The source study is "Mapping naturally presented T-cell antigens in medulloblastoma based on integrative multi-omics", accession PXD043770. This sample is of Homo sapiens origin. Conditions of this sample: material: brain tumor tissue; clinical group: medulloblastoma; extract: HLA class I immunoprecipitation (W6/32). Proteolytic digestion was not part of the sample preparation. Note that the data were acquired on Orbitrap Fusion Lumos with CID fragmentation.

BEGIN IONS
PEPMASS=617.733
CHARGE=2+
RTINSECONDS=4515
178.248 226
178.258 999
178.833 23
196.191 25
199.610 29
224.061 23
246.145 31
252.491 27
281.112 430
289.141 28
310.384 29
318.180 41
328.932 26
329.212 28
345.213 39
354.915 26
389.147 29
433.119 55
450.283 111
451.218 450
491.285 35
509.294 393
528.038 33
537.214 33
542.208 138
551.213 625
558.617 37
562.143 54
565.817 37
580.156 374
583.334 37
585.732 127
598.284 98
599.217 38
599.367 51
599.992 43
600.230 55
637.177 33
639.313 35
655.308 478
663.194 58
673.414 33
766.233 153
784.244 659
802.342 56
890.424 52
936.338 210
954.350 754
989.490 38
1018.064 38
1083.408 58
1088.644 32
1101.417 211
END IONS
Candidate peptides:
* SDDDM(ox)GFGLFD (prob. 99%)
Modifications: oxidation on M5
Calculated mass: 1233.4496 Da
Intensity explained: 55%
Cleavages seen: 6 of 10
Order not shown by the fragments: S1-D4, G8-L9
Assignments:
m/z 281.112: y2
m/z 451.218: y4
m/z 598.284: y5
m/z 655.308: y6
m/z 802.342: y7
m/z 433.119: b4
m/z 580.156: b5
m/z 637.177: b6
m/z 784.244: b7
m/z 954.350: b9
m/z 1101.417: b10
m/z 562.143: b5-H2O
m/z 766.233: b7-H2O
m/z 936.338: b9-H2O
m/z 1083.408: b10-H2O
m/z 585.732: precursor-CH4SO++
m/z 318.180: internal FGL